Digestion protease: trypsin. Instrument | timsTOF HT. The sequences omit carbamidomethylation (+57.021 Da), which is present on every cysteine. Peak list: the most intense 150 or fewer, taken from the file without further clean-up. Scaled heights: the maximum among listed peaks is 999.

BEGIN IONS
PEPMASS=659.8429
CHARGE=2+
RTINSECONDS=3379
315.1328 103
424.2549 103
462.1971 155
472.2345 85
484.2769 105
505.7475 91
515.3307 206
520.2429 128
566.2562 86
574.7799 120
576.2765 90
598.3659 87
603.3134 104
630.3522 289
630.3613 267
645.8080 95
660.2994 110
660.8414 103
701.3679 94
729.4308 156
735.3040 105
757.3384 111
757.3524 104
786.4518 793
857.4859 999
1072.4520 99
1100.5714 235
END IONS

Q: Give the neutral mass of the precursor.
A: Applying (m/z − 1.00728) × 2 yields 1317.671 Da.

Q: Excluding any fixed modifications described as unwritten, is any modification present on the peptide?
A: No reportable modification.

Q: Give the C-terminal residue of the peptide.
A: R = arginine.

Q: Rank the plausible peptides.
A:
* AFDQAGVDIQVR, 0.99

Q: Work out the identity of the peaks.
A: [(857.4859, "y8"), (786.4518, "y7"), (630.3613, "y5"), (1100.5714, "y10"), (515.3307, "y4"), (729.4308, "y6"), (462.1971, "b4"), (484.2769, "y9-H2O²⁺"), (315.1328, "int. DQA")]

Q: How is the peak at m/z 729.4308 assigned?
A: The ion at m/z 729.4308 is y6, corresponding to the last 6 residues (VDIQVR), charge 1+.